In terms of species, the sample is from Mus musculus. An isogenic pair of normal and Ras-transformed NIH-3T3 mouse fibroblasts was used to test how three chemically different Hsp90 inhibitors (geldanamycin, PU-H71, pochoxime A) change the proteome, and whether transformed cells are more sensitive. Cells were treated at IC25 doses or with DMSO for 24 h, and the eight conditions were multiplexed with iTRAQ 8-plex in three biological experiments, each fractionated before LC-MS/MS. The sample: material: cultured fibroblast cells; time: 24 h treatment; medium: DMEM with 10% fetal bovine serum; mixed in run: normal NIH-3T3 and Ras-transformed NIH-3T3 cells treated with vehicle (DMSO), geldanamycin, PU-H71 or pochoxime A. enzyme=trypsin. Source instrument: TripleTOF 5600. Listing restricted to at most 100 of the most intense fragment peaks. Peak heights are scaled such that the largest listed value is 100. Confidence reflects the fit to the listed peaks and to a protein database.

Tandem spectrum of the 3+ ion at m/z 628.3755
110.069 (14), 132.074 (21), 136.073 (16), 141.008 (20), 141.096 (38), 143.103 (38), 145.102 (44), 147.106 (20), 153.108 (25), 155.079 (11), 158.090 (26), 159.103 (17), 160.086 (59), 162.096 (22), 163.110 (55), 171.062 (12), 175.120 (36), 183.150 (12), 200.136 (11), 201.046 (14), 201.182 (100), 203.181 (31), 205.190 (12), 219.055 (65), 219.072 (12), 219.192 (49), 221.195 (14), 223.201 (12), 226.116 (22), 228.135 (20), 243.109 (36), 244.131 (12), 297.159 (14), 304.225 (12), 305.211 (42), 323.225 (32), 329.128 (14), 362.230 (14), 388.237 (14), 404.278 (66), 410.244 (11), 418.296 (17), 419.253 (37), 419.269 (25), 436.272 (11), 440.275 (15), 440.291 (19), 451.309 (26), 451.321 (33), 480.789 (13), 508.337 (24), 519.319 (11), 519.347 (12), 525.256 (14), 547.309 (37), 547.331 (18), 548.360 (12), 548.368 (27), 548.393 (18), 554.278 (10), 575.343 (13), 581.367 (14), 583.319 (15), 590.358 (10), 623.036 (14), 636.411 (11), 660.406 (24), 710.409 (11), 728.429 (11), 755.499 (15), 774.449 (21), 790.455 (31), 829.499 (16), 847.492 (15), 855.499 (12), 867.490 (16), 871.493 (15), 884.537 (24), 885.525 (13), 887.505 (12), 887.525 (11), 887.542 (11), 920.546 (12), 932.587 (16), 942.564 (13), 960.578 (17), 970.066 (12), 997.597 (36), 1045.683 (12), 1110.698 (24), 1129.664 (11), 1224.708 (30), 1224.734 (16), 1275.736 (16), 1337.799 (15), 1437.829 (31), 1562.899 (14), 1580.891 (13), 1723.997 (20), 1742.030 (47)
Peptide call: [iTRAQ8plex]-REVASLLFDPK[iTRAQ8plex], probability 90%
Mods: an iTRAQ 8-plex tag on the N-terminus and an iTRAQ 8-plex tag on K11
Precursor error: -4.8 ppm
Intensity explained: 10%
Bonds covered: 5 of 10
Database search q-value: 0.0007
Source protein: HEAT repeat-containing protein 1 (Heatr1, G3X9B1)
Precursor neutral mass: 1882.105 Da
Annotation:
* 305.211 = intact tag
* 451.321 = y1
* 480.789 = b6^2+
* 548.368 = y2
* 590.358 = b2
* 829.499 = b5-H2O
* 847.492 = b5
* 932.587 = a6
* 942.564 = b6-H2O
* 960.578 = b6
* 1275.736 = y9-H2O